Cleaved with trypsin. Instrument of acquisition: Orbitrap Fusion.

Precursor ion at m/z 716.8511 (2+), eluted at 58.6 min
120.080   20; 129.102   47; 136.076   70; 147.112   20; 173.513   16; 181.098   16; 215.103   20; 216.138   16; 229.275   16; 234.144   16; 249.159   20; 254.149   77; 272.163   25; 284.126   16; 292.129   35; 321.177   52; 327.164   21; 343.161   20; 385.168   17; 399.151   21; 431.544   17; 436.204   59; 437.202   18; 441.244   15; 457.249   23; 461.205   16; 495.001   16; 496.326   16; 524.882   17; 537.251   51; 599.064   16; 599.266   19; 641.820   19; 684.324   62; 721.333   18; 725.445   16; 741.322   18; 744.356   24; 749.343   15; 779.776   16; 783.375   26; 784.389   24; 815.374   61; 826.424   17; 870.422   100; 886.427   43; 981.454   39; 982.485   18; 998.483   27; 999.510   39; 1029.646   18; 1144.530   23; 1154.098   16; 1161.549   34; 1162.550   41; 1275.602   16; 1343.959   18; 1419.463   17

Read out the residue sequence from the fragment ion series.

The precursor ion at m/z 716.8511 carries charge 2+, so its neutral mass is 1431.688 Da.

y series, C-terminal residue first, counted from water plus a proton (19.018):
y1 147.112: +128.094 = K
y2 234.144: +87.032 = S
y3 321.177: +87.033 = S
y4 436.204: +115.027 = perhaps D
y5 537.251: +101.047 = T
y6 684.324: +147.073 = F
y7 783.375: +99.051 = V
y8 870.422: +87.047 = S
y9 998.483: +128.061 = Q
y10 1161.549: +163.066 = Y
From the final y ion to the whole peptide (MH+): 271.15 = a gap, perhaps D + R

The steps fix (271.15 Da)YQSVFT(115.027 Da)SSK, where a mass stands for residues that they leave open.

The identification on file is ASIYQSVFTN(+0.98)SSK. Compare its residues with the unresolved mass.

271.15 = ASI (calculated 271.153)
115.027 = N(+0.98) (calculated 115.027)
The peptide's calculated mass is 1431.688 Da.

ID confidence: very high
Peaks accounted for: 870.42 -> y8 | 254.15 -> b3-H2O | 136.08 -> imm. Y | 684.32 -> y6 | 436.20 -> y4 | 321.18 -> y3 | 537.25 -> y5 | 129.10 -> y1-H2O | 1162.55 -> y10 iso1 | 981.45 -> y9-NH3 | 292.13 -> internal YQ | 1161.55 -> y10 | 998.48 -> y9 | 783.38 -> y7 | 272.16 -> b3 | 1144.53 -> y10-NH3 | 147.11 -> y1 | 120.08 -> imm. F | 234.14 -> y2 | 216.14 -> y2-H2O